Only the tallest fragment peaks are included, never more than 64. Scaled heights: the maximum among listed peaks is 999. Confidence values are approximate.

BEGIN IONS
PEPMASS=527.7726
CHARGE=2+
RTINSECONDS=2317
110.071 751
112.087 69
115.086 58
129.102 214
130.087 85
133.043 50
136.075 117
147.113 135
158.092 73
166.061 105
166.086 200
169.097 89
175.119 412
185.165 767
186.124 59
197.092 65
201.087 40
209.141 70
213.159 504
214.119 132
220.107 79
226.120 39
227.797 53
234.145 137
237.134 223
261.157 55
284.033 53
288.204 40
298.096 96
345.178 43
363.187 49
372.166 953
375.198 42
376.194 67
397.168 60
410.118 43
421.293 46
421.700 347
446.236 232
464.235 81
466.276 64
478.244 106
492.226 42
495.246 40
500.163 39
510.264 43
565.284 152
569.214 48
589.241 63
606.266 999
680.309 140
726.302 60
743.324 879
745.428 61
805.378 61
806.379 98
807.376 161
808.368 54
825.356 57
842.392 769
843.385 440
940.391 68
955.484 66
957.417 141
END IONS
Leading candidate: VIVHC[Carbamidomethyl]AAER
Assignment confidence: 99%
Modifications: carbamidomethylation on C5 | Theoretical neutral mass: 1053.5389 Da | Cleavages seen: 7 of 8 | Neutral mass: 1053.531 Da | Residues the ladder does not order: A7-E8
Explained peaks: 110.071 (imm(H)); 112.087 (imm(R-17)); 133.043 (imm(C(cam))); 158.092 (y1-17); 175.119 (y1); 185.165 (a2); 201.087 (internal AE); 209.141 (internal VH-28); 213.159 (b2); 237.134 (internal VH); 298.096 (internal HC[Carbamidomethyl]); 372.166 (y6^2); 375.198 (y3); 397.168 (internal VHC[Carbamidomethyl]); 421.700 (y7^2); 446.236 (y4); 478.244 (y8^2); 589.241 (y5-17); 606.266 (y5); 726.302 (y6-17); 743.324 (y6); 842.392 (y7); 955.484 (y8)

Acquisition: The sample derives from Mus musculus. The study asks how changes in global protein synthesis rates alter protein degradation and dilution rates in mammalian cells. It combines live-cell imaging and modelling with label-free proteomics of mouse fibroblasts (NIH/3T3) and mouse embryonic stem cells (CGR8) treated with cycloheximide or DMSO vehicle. The peptides come from proteins digested with trypsin. Spectra were acquired by HCD fragmentation; the instrument was Orbitrap Exploris 480.